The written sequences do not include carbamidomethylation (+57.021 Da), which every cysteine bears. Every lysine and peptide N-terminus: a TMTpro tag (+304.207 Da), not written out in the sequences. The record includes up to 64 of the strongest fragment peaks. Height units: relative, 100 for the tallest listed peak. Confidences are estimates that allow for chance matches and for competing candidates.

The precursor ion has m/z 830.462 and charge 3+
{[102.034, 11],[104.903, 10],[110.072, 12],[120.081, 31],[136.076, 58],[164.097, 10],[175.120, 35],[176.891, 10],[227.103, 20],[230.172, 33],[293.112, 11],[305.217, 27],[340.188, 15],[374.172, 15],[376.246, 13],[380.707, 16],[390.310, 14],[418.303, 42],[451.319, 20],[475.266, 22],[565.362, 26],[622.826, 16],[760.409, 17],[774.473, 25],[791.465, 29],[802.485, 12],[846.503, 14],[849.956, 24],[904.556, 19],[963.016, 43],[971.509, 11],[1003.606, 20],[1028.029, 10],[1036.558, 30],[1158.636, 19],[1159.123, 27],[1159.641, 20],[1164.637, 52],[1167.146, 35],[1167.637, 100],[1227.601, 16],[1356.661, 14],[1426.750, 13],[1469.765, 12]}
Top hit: LFPELVLEQQLDRETQAR
Confidence: 99%
Calculated monoisotopic mass: 2488.3610 Da
Taxon: Mus musculus
Observed mass: 2488.364 Da
Assignments:
- 963.016: y16(2+)
- 418.303: b1
- 175.120: y1
- 120.081: imm F
- 1036.558: y17(2+)
- 791.465: b4
- 305.217: whole tag
- 565.362: b2
- 849.956: y14(2+)
- 475.266: y4
- 227.103: int. PE
- 1003.606: b6
- 904.556: b5
- 760.409: y6
- 380.707: y6(2+)
- 622.826: y10(2+)
- 1227.601: y10-NH3
- 340.188: int. PEL
- 374.172: int. FPE
- 1356.661: y11-NH3
- 390.310: a1
- 1469.765: y12-NH3
- 971.509: y8-NH3
- 1028.029: y17-NH3(2+)

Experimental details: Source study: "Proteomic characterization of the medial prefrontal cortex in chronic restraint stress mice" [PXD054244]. Sampled organism(s): Mus musculus. Chronic restraint stress was used to model depression in mice, and proteins of the medial prefrontal cortex were compared between stressed and control mice by TMT-labelled quantitative proteomics. Differential proteins were analysed for functional enrichment, pointing to synaptic function, autophagy and Wnt2b/beta-catenin signalling. Experimental condition: material: medial prefrontal cortex. Cleavage enzyme: trypsin. Spectra from Orbitrap Fusion Lumos.